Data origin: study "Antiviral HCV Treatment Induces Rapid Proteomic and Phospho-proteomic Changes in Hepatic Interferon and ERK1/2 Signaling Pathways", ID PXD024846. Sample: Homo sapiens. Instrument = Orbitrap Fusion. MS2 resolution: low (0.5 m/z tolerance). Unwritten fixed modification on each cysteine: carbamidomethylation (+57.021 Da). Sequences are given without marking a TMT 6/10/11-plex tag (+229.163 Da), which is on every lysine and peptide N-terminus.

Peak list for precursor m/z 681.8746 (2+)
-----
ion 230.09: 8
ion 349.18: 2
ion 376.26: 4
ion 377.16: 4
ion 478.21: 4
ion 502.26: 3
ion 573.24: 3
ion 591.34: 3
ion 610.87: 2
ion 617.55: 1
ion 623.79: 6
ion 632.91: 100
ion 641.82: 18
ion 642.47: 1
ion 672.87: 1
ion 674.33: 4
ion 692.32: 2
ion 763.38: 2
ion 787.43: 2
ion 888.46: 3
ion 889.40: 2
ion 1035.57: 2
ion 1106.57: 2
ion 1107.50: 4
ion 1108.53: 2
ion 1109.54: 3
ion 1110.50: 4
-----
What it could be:
#1 FTITAGS[+79.9663]K	confident, 99%
Precursor mass error: -1.1 ppm | Backbone bonds with an ion: 6 of 7 | From protein: Fatty acid-binding protein, liver (FABP1, P07148) | Order not shown by the fragments: G6-S7
Fragment assignments:
- a1, 349.18
- y1, 376.26
- b1, 377.16
- b2, 478.21
- y3-H3PO4, 502.26
- b3, 591.34
- precursor-H3PO4++, 632.91
- b4, 692.32
- b5, 763.38
- y6-H3PO4, 787.43
- y7-H3PO4, 888.46
- b7-H3PO4, 889.40